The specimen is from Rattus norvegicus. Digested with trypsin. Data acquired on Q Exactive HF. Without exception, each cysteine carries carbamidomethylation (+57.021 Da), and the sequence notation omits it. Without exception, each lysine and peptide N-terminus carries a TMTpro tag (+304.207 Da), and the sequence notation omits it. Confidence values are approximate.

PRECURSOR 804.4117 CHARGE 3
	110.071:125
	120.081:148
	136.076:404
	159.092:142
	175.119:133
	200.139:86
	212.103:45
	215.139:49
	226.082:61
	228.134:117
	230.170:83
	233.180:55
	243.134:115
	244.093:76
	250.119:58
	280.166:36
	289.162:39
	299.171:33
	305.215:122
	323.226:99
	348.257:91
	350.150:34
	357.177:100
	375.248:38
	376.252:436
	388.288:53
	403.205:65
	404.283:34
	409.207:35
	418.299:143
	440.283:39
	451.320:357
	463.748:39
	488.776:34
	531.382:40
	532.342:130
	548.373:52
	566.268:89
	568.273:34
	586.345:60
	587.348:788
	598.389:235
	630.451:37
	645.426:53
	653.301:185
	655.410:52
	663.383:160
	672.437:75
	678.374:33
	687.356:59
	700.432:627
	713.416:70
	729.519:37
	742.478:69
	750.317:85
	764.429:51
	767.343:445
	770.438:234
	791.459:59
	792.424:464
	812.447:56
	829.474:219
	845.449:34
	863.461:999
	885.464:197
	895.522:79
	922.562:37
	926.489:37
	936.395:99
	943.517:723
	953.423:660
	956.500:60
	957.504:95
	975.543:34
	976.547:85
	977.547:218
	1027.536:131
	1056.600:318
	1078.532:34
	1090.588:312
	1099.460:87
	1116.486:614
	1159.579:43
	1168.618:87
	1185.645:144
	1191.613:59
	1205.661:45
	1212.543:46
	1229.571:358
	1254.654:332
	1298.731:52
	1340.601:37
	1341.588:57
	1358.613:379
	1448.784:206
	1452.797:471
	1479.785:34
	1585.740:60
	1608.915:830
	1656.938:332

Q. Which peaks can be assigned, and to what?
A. 451.320 is y1+; 598.389 is y2+; 713.416 is y3+; 770.438 is y4+; 885.464 is y5+; 956.500 is y6+; 1027.536 is y7+; 418.299 is b1+; 532.342 is b2+; 663.383 is b3+; 792.424 is b4+; 863.461 is b5+; 976.547 is b6+; 1090.588 is b7+; 845.449 is b5-H2O+; 764.429 is a4+; 244.093 is int. ADG; 299.171 is int. AIN; 120.081 is F immonium; 136.076 is Y immonium; 305.215 is cleaved tag

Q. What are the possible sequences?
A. LNMEAINYMAADGDFK - 99%

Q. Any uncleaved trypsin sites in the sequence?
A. Count: 0.

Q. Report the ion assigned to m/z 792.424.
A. You are looking at b4+ at m/z 792.424, which corresponds to the first 4 residues (LNME), charge 1+.

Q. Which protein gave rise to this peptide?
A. Galectin-1 (Lgals1, P11762), residues 113 to 128.